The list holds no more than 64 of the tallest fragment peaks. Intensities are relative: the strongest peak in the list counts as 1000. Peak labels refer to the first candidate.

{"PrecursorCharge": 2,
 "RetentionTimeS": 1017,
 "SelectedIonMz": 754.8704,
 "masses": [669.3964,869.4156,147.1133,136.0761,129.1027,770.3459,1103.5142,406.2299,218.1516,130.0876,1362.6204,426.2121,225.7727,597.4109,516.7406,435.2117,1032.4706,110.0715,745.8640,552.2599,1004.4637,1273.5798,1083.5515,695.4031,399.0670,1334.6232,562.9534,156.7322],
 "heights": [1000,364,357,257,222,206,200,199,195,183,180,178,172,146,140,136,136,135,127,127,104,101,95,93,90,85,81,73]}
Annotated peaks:
- y1-H2O, 129.1027
- y1-NH3, 130.0876
- imm Y, 136.0761
- y1, 147.1133
- y2, 218.1516
- y4, 406.2299
- b4, 426.2121
- b8^2, 435.2117
- b9^2, 516.7406
- b10^2, 552.2599
- precursor-H2O^2, 745.8640
- b7, 770.3459
- b8, 869.4156
- b9, 1032.4706
- y10, 1083.5515
- b10, 1103.5142
- b12-H2O, 1273.5798
- y13-H2O, 1334.6232
- b13, 1362.6204
Putative peptide: RPGDSEQVYASTAK
Certainty: 99%
Matched intensity: 65% | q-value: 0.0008 | Observed mass: 1507.726 Da

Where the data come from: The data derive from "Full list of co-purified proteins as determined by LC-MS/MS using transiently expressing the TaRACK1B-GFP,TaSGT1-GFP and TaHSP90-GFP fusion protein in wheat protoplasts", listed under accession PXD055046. Taxonomy: Triticum aestivum. Recorded for this sample: material: protoplasts; genotype: transient expression of TaSGT1-GFP; treatment: bait TaSGT1-GFP; time: 16 h after transfection; extract: immunoprecipitation eluate. Protease used: trypsin. Fragmentation = HCD.